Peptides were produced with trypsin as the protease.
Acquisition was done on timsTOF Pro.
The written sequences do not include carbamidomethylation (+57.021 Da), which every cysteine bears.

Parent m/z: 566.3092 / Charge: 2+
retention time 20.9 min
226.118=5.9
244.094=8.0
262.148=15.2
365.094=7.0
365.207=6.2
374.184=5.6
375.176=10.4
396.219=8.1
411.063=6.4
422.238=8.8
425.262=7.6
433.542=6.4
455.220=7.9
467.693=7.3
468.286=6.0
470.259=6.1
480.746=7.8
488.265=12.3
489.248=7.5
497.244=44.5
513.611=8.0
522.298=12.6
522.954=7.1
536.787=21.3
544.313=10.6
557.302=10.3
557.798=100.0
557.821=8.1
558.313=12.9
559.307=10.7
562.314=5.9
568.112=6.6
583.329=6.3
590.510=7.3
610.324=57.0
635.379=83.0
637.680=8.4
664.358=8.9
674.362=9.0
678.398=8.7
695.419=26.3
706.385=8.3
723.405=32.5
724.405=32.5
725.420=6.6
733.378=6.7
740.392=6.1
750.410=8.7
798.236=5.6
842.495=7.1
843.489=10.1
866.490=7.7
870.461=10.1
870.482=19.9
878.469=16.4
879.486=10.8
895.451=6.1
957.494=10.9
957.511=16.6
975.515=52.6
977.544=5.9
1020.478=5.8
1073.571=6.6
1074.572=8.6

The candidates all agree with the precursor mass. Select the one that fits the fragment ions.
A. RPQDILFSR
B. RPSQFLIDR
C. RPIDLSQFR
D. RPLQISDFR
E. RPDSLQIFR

A (RPQDILFSR).

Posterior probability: 0.99
Matched peaks: 262.15 -> y2, 522.30 -> y4, 635.38 -> y5, 750.41 -> y6, 878.47 -> y7, 975.52 -> y8, 488.27 -> y8 2+, 497.24 -> b4, 610.32 -> b5, 723.41 -> b6, 870.48 -> b7, 957.51 -> b8, 733.38 -> y6-NH3, 706.39 -> b6-NH3, 470.26 -> b8-H2O 2+, 695.42 -> a6, 557.30 -> parent-H2O 2+, 557.80 -> parent-NH3 2+, 226.12 -> internal-PQ